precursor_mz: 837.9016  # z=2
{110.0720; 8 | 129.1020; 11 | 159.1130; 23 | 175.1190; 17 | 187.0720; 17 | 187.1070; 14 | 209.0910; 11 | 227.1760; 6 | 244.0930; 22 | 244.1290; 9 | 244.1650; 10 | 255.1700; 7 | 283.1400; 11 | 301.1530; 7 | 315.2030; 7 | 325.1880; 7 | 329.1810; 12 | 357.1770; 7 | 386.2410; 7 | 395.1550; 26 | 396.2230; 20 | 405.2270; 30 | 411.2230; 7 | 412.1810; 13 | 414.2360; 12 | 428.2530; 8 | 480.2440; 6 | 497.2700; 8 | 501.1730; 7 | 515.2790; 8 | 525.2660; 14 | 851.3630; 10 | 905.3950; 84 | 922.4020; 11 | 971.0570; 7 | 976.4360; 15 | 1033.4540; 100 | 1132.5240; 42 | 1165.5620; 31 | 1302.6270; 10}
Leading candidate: SVGEGLVGAPAC[+57.0215]GDVMR
P(correct): 0.99
Also possible: -
PTMs: carbamidomethylation on C12 | Molecular formula: C68H115N21O24S2 | Theoretical neutral mass: 1673.7865 Da | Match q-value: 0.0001 | Protein: Iron-sulfur cluster assembly protein (NCU05778, Q7S5R5) | Location: 64-80 | Order not fixed by the main ion series: S1-V2, G5-L6, P10-D14, V15-M16
Explained peaks:
1033.45  y10
905.40  y8
1132.52  y11
405.23  y3
159.11  a2
244.09  int(GEG)
187.07  int(GE)
175.12  y1
976.44  y9
187.11  b2
525.27  b6-H2O
412.18  b5-H2O
1302.63  y13
244.13  b3
357.18  int(GEGL)
501.17  int(PAC[+57.0215]GD)
325.19  int(VGAP)

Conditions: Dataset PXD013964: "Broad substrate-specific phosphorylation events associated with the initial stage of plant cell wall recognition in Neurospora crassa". Sample organism: Neurospora crassa. Sample conditions: strain: FGSC 2489; genotype: wild type; medium: Vogel's salts, pre-grown on 2% sucrose; treatment: glucomannodextrins; dose: 2 mM; time: 2 minute. The digesting enzyme was trypsin. Source instrument: Q Exactive.